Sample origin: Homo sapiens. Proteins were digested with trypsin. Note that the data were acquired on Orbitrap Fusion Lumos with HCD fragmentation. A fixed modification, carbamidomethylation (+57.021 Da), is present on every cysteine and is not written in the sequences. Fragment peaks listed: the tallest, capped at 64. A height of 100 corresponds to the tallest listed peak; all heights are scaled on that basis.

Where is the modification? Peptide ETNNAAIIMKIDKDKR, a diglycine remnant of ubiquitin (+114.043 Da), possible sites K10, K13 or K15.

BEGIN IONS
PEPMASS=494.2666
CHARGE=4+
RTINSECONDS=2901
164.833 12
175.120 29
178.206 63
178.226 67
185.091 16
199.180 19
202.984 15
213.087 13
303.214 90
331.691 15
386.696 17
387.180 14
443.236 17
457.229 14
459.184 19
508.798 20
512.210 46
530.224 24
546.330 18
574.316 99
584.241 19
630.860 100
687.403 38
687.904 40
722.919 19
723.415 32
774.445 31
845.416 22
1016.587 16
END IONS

The evidence from y4 at 546.330 and y6 at 774.445 fits K10 and not K13. The modification must be on K10, not on K15, to fit y2 at 303.214, y4 at 546.330 and y6 at 774.445. The site is K10, and the peptide is written ETNNAAIIMK(+114.04)IDKDKR.

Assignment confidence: confident, 98%
Peak identities: 175.120 is y1, 213.087 is b2-H2O, 303.214 is y2, 459.184 is b4, 508.798 is y7++, 512.210 is b5-H2O, 530.224 is b5, 546.330 is y4, 574.316 is y8++, 630.860 is y9++, 687.403 is y10++, 687.904 is y10++ isotope, 722.919 is y11++, 723.415 is y11++ isotope, 774.445 is y6, 1016.587 is y7